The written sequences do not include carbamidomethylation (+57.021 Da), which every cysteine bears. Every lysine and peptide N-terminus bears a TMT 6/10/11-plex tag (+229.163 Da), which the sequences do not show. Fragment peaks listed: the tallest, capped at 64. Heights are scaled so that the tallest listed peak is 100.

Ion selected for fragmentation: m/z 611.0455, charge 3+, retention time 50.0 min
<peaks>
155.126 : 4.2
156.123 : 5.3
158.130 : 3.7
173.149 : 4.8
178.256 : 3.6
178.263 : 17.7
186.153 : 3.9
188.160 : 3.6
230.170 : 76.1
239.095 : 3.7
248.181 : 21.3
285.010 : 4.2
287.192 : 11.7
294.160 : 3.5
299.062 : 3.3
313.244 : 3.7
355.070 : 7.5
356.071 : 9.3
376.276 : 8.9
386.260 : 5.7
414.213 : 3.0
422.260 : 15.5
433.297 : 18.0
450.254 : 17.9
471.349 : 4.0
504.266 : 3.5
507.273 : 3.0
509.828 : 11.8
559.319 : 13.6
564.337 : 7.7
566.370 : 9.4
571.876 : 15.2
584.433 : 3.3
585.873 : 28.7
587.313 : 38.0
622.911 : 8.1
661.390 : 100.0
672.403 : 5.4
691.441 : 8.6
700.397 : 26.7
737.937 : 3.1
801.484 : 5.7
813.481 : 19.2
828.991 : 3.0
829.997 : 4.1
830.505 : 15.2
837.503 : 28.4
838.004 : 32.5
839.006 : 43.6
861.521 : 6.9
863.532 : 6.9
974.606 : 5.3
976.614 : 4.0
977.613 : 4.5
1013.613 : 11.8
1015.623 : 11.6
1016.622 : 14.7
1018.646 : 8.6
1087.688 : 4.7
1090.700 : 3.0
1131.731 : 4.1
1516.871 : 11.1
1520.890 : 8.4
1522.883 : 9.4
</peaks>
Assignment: GYHLLKPMGK, 0.99
Modifications: only the fixed ones
Elemental formula: C77[13C]12H146N17[15N]3O18S
Theoretical neutral mass: 1830.1158 Da
Mass error: -0.6 ppm
Intensity explained: 55%
Bond coverage: 9 of 9
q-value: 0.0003
Measured neutral mass: 1830.115 Da
Stretches of unproven order: none
Annotated peaks: {"tag ion": 230.170, "b1": 287.192, "b3++": 294.160, "y1": 376.276, "internal YHL": 414.213, "a2": 422.260, "y2": 433.297, "b2": 450.254, "internal LK": 471.349, "y5++": 509.828, "a3": 559.319, "y3": 564.337, "y6++": 566.370, "internal LLK": 584.433, "b6++": 585.873, "b3": 587.313, "y7++": 622.911, "y4": 661.390, "a4": 672.403, "y8++": 691.441, "b4": 700.397, "b5": 813.481, "y5": 1018.646, "y6": 1131.731}

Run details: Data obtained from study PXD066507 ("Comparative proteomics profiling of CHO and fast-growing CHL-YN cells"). organism=Cricetulus griseus. The sample: tmt channels: CHO-K1-IgG cells, CHL-YN-IgG cells, lung tissue (triplicates); fraction: 23. The enzyme used for digestion was trypsin. Spectra were recorded on Orbitrap Fusion Lumos using HCD fragmentation.